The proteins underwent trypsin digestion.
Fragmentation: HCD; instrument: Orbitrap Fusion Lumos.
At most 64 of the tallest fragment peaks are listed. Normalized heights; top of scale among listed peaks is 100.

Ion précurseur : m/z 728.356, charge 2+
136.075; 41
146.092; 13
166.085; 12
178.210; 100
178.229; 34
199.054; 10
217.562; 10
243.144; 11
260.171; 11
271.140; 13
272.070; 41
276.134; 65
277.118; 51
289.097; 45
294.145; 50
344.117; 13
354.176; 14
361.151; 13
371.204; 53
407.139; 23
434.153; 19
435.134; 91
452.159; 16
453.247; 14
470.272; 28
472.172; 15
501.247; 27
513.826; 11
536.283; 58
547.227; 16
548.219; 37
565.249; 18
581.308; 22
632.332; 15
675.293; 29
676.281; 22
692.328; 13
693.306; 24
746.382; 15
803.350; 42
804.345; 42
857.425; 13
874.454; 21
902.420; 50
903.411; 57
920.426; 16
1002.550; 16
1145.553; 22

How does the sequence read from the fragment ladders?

The 2+ precursor at m/z 728.356 corresponds to a neutral mass of 1454.697 Da.

y-ion series, C-terminus onward, starting at 19.018 (water plus a proton):
y1 166.085: +147.067 = F
y2 294.145: +128.060 = Q
y 536.283: +242.138 = a gap that could be E + L/I, or K + N
Last y ion to MH+: 919.42 = a stretch that the mass alone does not identify

b series from the N-terminal end, starting value H+ (1.007):
b2 289.097: +288.090 = a gap that could be C(+57.02) + Q
b3 452.159: +163.062 = Y
b4 565.249: +113.090 = L/I
b5 693.306: +128.057 = Q
b7 920.426: +227.120 = a gap that could be A + R, or L/I + N, or Q + V
Whole peptide (MH+, less water) minus the last b ion: 517.27 = a stretch that the mass alone does not identify

That gives <288.090>YLQ<227.120><242.138>QF; these steps do not settle the rest. Read L as L or I.

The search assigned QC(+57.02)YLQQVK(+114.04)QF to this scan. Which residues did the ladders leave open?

QC(+57.02) weighs 288.089, for the gap of 288.090.
QV weighs 227.127, for the gap of 227.120.
K(+114.04) weighs 242.138, for the gap of 242.138.
The whole peptide comes to 1454.698 Da, against 1454.697 measured.

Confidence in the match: secure, 99%
Fragment annotation: {"166.085": "y1", "294.145": "y2", "536.283": "y3", "289.097": "b2", "452.159": "b3", "565.249": "b4", "693.306": "b5", "920.426": "b7", "276.134": "y2-H2O", "277.118": "y2-NH3", "746.382": "y5-NH3", "874.454": "y6-NH3", "272.070": "b2-NH3", "434.153": "b3-H2O", "435.134": "b3-NH3", "547.227": "b4-H2O", "548.219": "b4-NH3", "675.293": "b5-H2O", "676.281": "b5-NH3", "803.350": "b6-H2O", "804.345": "b6-NH3", "902.420": "b7-H2O", "903.411": "b7-NH3", "1145.553": "b8-NH3", "371.204": "internal-K(+114.04)Q", "470.272": "internal-QVK(+114.04)", "136.075": "immonium Y"}